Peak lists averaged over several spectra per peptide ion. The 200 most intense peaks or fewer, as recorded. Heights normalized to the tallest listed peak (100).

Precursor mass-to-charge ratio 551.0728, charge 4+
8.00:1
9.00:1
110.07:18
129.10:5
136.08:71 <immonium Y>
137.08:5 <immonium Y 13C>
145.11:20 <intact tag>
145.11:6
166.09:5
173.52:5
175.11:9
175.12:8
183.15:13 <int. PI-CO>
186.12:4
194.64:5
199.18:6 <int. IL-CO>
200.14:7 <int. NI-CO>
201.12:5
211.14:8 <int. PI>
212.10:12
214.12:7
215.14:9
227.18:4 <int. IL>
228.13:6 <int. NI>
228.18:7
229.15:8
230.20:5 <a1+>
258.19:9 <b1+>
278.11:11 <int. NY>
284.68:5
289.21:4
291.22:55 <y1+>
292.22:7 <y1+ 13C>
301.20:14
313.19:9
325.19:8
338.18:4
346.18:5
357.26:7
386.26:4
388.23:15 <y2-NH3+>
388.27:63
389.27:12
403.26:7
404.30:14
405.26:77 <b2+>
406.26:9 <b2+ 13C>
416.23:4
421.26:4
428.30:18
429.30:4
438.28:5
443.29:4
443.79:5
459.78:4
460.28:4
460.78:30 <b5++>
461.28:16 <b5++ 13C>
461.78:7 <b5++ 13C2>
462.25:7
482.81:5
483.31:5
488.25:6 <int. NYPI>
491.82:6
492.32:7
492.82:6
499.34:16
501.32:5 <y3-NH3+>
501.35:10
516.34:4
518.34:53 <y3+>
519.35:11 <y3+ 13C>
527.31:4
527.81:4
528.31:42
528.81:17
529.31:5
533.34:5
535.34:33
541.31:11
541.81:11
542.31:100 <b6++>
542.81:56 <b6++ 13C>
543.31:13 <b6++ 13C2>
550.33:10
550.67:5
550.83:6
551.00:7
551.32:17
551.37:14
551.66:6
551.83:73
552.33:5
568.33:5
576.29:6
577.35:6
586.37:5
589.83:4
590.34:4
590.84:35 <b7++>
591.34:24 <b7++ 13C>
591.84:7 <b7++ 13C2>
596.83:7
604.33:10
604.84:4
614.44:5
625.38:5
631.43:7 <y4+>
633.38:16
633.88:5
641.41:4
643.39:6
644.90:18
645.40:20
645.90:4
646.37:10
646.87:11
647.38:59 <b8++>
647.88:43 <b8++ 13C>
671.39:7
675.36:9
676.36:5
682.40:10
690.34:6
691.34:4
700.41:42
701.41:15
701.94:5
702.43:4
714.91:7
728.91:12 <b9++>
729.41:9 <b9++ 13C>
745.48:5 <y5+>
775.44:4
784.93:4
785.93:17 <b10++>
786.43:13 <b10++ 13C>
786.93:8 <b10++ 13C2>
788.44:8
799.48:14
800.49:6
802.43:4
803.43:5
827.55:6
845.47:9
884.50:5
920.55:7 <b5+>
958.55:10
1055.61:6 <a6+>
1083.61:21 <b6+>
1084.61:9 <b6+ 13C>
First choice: (itraq4)-IFK(itraq4)ENYPIYNILNK(itraq4)
Match confidence: near certain, 99%
Other candidates: -
Molecular formula: C97[13C]9H165N22[15N]3O25; Theoretical neutral mass: 2200.2621 Da; Explained intensity: 47%; Cleavages seen: 10 of 13; Order taken from the database: K3-N5, L12-N13

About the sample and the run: Sample species: Plasmodium falciparum. The method of fragmentation was HCD.